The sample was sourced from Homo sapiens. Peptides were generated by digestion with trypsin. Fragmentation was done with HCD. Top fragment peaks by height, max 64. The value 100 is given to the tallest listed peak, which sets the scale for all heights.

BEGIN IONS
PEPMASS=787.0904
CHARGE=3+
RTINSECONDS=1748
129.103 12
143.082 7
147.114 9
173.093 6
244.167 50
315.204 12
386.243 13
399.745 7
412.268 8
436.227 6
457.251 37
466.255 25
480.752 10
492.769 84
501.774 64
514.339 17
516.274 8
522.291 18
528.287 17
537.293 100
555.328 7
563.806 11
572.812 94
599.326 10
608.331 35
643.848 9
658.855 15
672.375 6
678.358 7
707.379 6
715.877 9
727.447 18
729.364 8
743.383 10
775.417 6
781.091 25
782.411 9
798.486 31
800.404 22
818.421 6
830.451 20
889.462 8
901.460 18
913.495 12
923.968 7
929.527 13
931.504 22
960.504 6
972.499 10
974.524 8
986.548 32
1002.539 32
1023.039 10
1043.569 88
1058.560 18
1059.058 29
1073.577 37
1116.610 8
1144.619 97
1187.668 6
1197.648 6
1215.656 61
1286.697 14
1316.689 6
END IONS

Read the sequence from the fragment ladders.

The uncharged mass of the precursor at m/z 787.0904 (3+) is 2358.249 Da.

Take water plus a proton (19.018) as the start and read the y series from the C-terminus:
y1 147.114: +128.096 = K
y2 244.167: +97.053 = P
y3 315.204: +71.037 = A
y4 386.243: +71.039 = A
y5 514.339: +128.096 = K
y7 727.447: +213.108 = maybe G + R, or N + V; order not shown
y8 798.486: +71.039 = A
y9 929.527: +131.041 = M
y10 986.548: +57.021 = G
y11 1043.569: +57.021 = G
y 1286.697: +243.128 = maybe D + K, or R + S; order not shown
Interval from the last y ion to the full peptide (MH+): 1072.56 = an unassigned stretch

b series, read from the N-terminus, beginning at a proton (1.007):
b 412.268: +411.261 = an unassigned stretch
b 830.451: +418.183 = an unassigned stretch
b 931.504: +101.053 = T
b 1002.539: +71.035 = A
b 1073.577: +71.038 = A
b 1144.619: +71.042 = A
b 1215.656: +71.037 = A
b 1316.689: +101.033 = T

Sequence with mass gaps: [411.261 Da][418.183 Da]TAAAATGGMA[213.108 Da]KAAPK.

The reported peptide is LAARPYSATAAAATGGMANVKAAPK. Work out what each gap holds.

411.261 = LAAR (calculated 411.259)
418.183 = PYSA (calculated 418.185)
213.108 = NV (calculated 213.111)
Peptide mass: 2358.248 Da (calculated).

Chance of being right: 99%
Assignments:
  129.103 y1-H2O
  143.082 int AA
  147.114 y1
  173.093 int AT
  244.167 y2
  315.204 y3
  386.243 y4
  399.745 y8++
  412.268 b4
  457.251 b9-H2O++
  466.255 b9++
  492.769 b10-H2O++
  501.774 b10++
  514.339 y5
  522.291 y11++
  528.287 b11-H2O++
  537.293 b11++
  563.806 b12-H2O++
  572.812 b12++
  599.326 b13-H2O++
  608.331 b13++
  643.848 y14++
  658.855 b14++
  678.358 b15-H2O++
  715.877 b16++
  727.447 y7
  781.091 precursor-H2O+++
  798.486 y8
  830.451 b8
  913.495 b9-H2O
  929.527 y9
  931.504 b9
  986.548 y10
  1002.539 b10
  1023.039 b22++
  1043.569 y11
  1058.560 b23++
  1059.058 b23++ isotope
  1073.577 b11
  1144.619 b12
  1197.648 b13-H2O
  1215.656 b13
  1286.697 y14
  1316.689 b14